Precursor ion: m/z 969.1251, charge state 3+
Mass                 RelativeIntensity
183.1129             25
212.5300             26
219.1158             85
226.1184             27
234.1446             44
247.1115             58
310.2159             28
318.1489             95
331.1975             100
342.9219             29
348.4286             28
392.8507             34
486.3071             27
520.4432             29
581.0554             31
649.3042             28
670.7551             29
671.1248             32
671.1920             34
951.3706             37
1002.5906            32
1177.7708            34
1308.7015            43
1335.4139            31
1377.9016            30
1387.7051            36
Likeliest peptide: M(ox)VAFGYGEPEDLGHIESGGVIDVADPSK (prob. 0.60)
Observed mass: 2904.353 Da
Ion assignments: 183.1129 b2-CH4SO; 219.1158 a2; 234.1446 y2; 247.1115 b2; 318.1489 b3; 331.1975 y3

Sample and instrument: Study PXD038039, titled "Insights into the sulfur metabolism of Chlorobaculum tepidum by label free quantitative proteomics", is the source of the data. Organism of origin: Chlorobaculum tepidum TLS. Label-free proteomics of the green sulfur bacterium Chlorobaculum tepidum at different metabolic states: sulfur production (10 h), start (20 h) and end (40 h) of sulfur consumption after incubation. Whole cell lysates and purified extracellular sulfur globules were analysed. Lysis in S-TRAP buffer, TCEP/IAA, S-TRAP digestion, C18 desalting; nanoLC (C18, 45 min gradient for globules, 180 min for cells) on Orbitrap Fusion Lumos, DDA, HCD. The sample: material: whole cell lysate; time: 40 hours post incubation. enzyme=trypsin. The fragmentation method was HCD.